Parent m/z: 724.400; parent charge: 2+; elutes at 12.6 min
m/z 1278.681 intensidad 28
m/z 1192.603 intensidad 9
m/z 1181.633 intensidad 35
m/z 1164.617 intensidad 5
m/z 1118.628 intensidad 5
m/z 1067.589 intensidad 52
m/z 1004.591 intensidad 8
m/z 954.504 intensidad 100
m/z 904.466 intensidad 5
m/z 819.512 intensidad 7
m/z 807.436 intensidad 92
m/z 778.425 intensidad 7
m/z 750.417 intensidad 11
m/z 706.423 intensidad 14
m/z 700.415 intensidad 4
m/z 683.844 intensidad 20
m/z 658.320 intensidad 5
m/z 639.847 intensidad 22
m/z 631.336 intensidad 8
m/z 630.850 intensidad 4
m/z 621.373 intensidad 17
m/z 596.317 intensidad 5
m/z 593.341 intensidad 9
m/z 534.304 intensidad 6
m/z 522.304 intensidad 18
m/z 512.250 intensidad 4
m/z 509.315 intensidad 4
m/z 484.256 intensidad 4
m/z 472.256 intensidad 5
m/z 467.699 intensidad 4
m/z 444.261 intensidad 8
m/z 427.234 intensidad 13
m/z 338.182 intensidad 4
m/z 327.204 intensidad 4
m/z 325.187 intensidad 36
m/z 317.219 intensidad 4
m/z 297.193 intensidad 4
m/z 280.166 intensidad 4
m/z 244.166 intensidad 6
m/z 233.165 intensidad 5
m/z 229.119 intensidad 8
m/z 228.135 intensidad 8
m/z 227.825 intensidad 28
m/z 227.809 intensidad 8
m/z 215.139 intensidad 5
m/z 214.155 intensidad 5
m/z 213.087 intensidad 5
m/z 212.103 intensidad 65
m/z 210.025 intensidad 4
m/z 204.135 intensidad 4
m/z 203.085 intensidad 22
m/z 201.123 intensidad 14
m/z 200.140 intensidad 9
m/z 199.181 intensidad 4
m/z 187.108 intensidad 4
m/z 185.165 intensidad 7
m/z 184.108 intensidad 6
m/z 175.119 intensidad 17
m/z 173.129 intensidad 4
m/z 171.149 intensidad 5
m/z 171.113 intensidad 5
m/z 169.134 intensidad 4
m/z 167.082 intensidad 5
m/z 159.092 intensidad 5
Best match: DLTNGQLIAYIAR [90%]
Elemental formula: C64H106N18O20
Calculated mass: 1446.7831 Da
Intensity explained: 12%
Backbone bonds with an ion: 8 of 12
Neutral mass: 1446.785 Da
What each peak is:
m/z 1278.681 intensidad 28 (?)
m/z 1192.603 intensidad 9 (?)
m/z 1181.633 intensidad 35 (?)
m/z 1164.617 intensidad 5 (?)
m/z 1118.628 intensidad 5 (y10+)
m/z 1067.589 intensidad 52 (?)
m/z 1004.591 intensidad 8 (y9+)
m/z 954.504 intensidad 100 (?)
m/z 904.466 intensidad 5 (?)
m/z 819.512 intensidad 7 (y7+)
m/z 807.436 intensidad 92 (?)
m/z 778.425 intensidad 7 (?)
m/z 750.417 intensidad 11 (?)
m/z 706.423 intensidad 14 (y6+)
m/z 700.415 intensidad 4 (?)
m/z 683.844 intensidad 20 (?)
m/z 658.320 intensidad 5 (?)
m/z 639.847 intensidad 22 (?)
m/z 631.336 intensidad 8 (?)
m/z 630.850 intensidad 4 (?)
m/z 621.373 intensidad 17 (?)
m/z 596.317 intensidad 5 (?)
m/z 593.341 intensidad 9 (y5+)
m/z 534.304 intensidad 6 (?)
m/z 522.304 intensidad 18 (y4+)
m/z 512.250 intensidad 4 (?)
m/z 509.315 intensidad 4 (?)
m/z 484.256 intensidad 4 (?)
m/z 472.256 intensidad 5 (?)
m/z 467.699 intensidad 4 (?)
m/z 444.261 intensidad 8 (?)
m/z 427.234 intensidad 13 (?)
m/z 338.182 intensidad 4 (?)
m/z 327.204 intensidad 4 (?)
m/z 325.187 intensidad 36 (?)
m/z 317.219 intensidad 4 (?)
m/z 297.193 intensidad 4 (?)
m/z 280.166 intensidad 4 (?)
m/z 244.166 intensidad 6 (?)
m/z 233.165 intensidad 5 (?)
m/z 229.119 intensidad 8 (b2+)
m/z 228.135 intensidad 8 (?)
m/z 227.825 intensidad 28 (?)
m/z 227.809 intensidad 8 (?)
m/z 215.139 intensidad 5 (?)
m/z 214.155 intensidad 5 (?)
m/z 213.087 intensidad 5 (?)
m/z 212.103 intensidad 65 (?)
m/z 210.025 intensidad 4 (?)
m/z 204.135 intensidad 4 (?)
m/z 203.085 intensidad 22 (?)
m/z 201.123 intensidad 14 (a2+)
m/z 200.140 intensidad 9 (?)
m/z 199.181 intensidad 4 (?)
m/z 187.108 intensidad 4 (?)
m/z 185.165 intensidad 7 (?)
m/z 184.108 intensidad 6 (?)
m/z 175.119 intensidad 17 (y1+)
m/z 173.129 intensidad 4 (?)
m/z 171.149 intensidad 5 (?)
m/z 171.113 intensidad 5 (?)
m/z 169.134 intensidad 4 (?)
m/z 167.082 intensidad 5 (?)
m/z 159.092 intensidad 5 (?)

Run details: enzyme=trypsin. Spectra from Orbitrap Exploris 240.